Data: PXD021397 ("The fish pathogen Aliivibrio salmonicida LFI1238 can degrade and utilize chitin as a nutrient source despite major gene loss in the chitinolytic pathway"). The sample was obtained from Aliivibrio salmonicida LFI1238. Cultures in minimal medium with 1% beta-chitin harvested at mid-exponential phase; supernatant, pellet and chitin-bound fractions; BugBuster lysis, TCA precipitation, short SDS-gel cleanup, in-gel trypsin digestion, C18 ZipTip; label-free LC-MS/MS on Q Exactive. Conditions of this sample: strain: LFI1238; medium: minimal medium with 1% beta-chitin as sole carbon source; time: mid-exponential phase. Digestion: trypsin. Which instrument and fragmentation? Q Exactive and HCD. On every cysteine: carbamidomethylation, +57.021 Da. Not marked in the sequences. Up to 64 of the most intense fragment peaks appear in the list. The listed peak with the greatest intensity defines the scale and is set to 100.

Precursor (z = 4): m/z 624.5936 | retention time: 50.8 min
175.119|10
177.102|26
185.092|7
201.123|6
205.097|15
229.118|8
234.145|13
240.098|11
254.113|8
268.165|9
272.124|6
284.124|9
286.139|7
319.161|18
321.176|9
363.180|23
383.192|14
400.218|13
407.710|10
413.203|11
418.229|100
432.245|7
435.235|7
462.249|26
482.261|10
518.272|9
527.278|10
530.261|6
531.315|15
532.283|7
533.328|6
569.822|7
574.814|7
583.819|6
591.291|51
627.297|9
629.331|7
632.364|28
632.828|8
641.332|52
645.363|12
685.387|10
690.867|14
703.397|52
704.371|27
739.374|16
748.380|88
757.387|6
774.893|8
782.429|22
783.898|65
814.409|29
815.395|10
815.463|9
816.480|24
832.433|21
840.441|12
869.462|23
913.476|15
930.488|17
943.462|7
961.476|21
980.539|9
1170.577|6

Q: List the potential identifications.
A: VRFELHSPSIDVDALLATLPSSK
Estimated confidence: confident

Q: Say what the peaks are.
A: 418.229: y4, 748.380: b13++, 783.898: b14++, 703.397: y7, 641.332: b11++, 632.364: y6, 816.480: y8, 869.462: b7, 782.429: b6, 739.374: b13-H2O++, 531.315: y5, 690.867: b12++, 234.145: y2, 400.218: y4-H2O, 840.441: b15++, 413.203: int(PSID), 527.278: b9++, 685.387: y7-H2O, 627.297: int(PSIDVD), 518.272: b9-H2O++, 321.176: y3, 254.113: int(SPS-H2O), 774.893: b14-H2O++, 229.118: int(ID), 574.814: b10-H2O++, 435.235: b7++, 286.139: int(VDA), 532.283: b4, 185.092: int(SP), 272.124: int(SPS), 583.819: b10++, 201.123: int(SI)
Probably co-isolated: VPADVFQGVEQIEVGMR (3+, m/z 625.32): 175.119: y1, 268.165: b3, 363.180: y3, 383.192: b4, 462.249: y4, 482.261: b5, 591.291: y5, 629.331: b6, 704.371: y6, 757.387: b7, 814.409: b8, 832.433: y7, 913.476: b9, 961.476: y8, 1170.577: b11